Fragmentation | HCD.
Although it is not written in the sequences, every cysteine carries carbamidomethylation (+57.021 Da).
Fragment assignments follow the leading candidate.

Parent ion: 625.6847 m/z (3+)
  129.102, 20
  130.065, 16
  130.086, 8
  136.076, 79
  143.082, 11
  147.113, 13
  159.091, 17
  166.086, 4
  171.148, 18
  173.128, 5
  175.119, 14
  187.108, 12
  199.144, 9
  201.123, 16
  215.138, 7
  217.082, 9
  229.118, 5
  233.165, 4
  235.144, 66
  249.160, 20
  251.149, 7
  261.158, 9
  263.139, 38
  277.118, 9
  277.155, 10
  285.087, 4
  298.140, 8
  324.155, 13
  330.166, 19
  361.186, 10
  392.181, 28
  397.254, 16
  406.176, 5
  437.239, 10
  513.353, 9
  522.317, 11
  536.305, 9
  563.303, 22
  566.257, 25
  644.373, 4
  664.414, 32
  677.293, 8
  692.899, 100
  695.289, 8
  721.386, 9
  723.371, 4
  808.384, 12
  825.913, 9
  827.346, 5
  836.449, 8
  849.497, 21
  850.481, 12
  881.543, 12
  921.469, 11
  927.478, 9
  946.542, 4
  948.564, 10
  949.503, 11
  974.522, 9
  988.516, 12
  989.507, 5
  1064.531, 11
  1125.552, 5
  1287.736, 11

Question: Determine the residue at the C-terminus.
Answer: Residue: lysine (K).

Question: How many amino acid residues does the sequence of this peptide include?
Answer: Number of residues: 17.

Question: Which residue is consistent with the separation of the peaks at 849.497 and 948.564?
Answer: The interval measures 99.067 and matches valine (V), residue mass 99.068.

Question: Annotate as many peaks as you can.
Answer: 147.113 (y1+), 397.254 (y3+), 664.414 (y6+), 849.497 (y8+), 948.564 (y9+), 1287.736 (y12+), 644.373 (y12++), 692.899 (y13++), 263.139 (b2+), 392.181 (b3+), 927.478 (b8+), 129.102 (y1-H2O+), 130.086 (y1-NH3+), 235.144 (a2+), 201.123 (int EV-CO), 229.118 (int EV), 251.149 (int HL), 324.155 (int PPE), 437.239 (int PPEL), 536.305 (int PPELV), 136.076 (imm. Y)

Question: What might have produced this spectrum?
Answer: VYEVPPELVGQPAVHLK, 0.99